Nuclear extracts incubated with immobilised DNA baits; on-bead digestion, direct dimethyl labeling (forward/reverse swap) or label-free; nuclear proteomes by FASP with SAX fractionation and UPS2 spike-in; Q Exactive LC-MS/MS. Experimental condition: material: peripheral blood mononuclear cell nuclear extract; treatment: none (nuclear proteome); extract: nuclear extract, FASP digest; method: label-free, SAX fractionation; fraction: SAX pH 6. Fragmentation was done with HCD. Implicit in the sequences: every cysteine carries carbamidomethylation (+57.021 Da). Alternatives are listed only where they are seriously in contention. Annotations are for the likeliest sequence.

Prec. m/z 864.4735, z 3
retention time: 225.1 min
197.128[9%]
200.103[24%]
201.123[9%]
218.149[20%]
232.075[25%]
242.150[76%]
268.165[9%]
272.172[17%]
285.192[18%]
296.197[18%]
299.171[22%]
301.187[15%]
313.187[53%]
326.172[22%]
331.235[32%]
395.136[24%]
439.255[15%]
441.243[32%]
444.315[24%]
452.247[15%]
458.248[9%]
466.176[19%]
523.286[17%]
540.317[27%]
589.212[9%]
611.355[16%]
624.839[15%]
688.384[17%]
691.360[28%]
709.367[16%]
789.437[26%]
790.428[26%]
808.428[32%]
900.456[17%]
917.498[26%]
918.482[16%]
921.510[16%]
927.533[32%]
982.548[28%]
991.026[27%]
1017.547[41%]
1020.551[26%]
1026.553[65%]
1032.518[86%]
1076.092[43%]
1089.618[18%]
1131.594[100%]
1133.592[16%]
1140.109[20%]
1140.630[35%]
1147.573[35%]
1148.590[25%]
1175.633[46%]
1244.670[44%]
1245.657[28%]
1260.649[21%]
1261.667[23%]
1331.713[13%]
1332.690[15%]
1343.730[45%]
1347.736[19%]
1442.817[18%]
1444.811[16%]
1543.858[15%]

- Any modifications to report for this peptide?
  None.

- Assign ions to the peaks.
  - 218.149: y2 +AK
- 331.235: y3 +L
- 444.315: y4 +I
- 688.384: y6 +ED
- 789.437: y7 +T
- 917.498: y8 +Q
- 1032.518: y9 +D
- 1131.594: y10 +V
- 1244.670: y11 +L
- 1343.730: y12 +V
- 1442.817: y13 +V
- 1543.858: y14 +T
- 991.026: y19++
- 1026.553: y20++ +A
- 1076.092: y21++ +V
- 1140.109: y22++ +Q
- 1175.633: y23++ +A
- 242.150: b3 +AGI
- 313.187: b4 +A
- 441.243: b5 +Q
- 540.317: b6 +V
- 611.355: b7 +A
- 624.839: b14++
- 1347.736: b15 +V
- 201.123: y2-NH3
- 900.456: y8-NH3
- 1017.547: y20-H2O++
- 523.286: b6-NH3
- 285.192: a4
- 200.103: AQ internal
- 299.171: AQV internal

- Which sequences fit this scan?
  AGIAQVAAATGHTVVLVDQTEDILAK (99%)

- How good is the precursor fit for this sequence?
  That is an error of +0.8 ppm, since the calculated m/z is 864.4728.

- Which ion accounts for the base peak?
  Ion: y10. m/z: 1131.594. Corresponds to the last 10 residues (VDQTEDILAK), charge 1+.

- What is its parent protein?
  Hydroxyacyl-coenzyme A dehydrogenase, mitochondrial (HADH, Q16836), residues 40 to 65.